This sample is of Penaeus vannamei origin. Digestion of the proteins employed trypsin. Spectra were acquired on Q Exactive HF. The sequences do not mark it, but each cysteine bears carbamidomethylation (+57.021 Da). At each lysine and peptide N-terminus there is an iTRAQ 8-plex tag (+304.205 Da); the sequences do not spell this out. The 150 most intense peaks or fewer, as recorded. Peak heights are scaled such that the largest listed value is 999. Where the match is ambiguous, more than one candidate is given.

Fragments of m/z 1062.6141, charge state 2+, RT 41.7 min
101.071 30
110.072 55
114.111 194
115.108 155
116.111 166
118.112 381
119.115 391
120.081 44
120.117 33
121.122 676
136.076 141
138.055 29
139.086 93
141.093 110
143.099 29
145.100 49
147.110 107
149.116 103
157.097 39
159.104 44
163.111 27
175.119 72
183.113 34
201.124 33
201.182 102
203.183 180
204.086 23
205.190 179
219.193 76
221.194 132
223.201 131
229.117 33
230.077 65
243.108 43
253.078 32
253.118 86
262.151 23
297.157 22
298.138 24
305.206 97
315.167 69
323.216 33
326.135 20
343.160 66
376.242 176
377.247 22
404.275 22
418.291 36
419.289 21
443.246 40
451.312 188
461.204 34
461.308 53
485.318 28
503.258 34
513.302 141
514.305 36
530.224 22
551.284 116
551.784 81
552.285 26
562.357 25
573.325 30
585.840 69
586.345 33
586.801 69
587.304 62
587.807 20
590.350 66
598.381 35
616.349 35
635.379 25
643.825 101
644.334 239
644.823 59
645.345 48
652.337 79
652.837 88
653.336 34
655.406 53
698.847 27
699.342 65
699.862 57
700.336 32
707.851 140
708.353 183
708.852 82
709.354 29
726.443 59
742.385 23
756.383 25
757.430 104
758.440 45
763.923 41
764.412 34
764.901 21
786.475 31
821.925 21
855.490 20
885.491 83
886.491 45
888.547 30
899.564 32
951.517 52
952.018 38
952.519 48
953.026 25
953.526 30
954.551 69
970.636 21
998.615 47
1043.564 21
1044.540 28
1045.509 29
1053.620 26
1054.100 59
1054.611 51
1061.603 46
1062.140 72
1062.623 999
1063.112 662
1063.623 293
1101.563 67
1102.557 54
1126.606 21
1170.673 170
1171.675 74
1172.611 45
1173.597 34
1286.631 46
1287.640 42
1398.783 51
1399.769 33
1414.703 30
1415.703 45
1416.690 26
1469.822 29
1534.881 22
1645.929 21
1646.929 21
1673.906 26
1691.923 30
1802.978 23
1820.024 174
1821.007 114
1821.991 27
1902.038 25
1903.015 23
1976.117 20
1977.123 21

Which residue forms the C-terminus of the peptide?
The residue is lysine (K).

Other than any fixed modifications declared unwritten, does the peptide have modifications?
No reportable modification.

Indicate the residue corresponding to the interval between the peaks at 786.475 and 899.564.
The difference is 113.089, which corresponds to leucine or isoleucine (L/I), residue mass 113.084.

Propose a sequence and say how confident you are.
REPVIVGDVEAGFK
Conf.: 0.99

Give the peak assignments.
reporter (114.111); reporter (115.108); reporter (116.111); reporter (118.112); reporter (119.115); reporter (120.117); reporter (121.122); y(1) (451.312); b(1) (461.308); a(2) (562.357); b(2)-NH3 (573.325); b(8)^2 (585.840); b(8)^2 13C (586.345); b(2) (590.350); y(2) (598.381); b(9)^2 (635.379); y(3) (655.406); y(4) (726.443); b(12)^2 (763.923); b(4) (786.475); y(5) (855.490); b(5) (899.564); y(6) (954.551); a(6) (970.636); b(6) (998.615); p-H2O^2 (1053.620); p-NH3^2 (1054.100); p-NH3^2 13C (1054.611); y(8) (1126.606); b(8) (1170.673); b(8) 13C (1171.675); b(10) (1398.783); b(11) (1469.822); y(12) (1534.881); b(13) (1673.906)

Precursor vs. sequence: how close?
Against the calculated m/z of 1062.6173, the error is -3.0 ppm.

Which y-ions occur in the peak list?
y1, y2, y3, y4, y5, y6, y8 and y12.

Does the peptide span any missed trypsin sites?
Missed cleavages: 1; C-terminal to R1.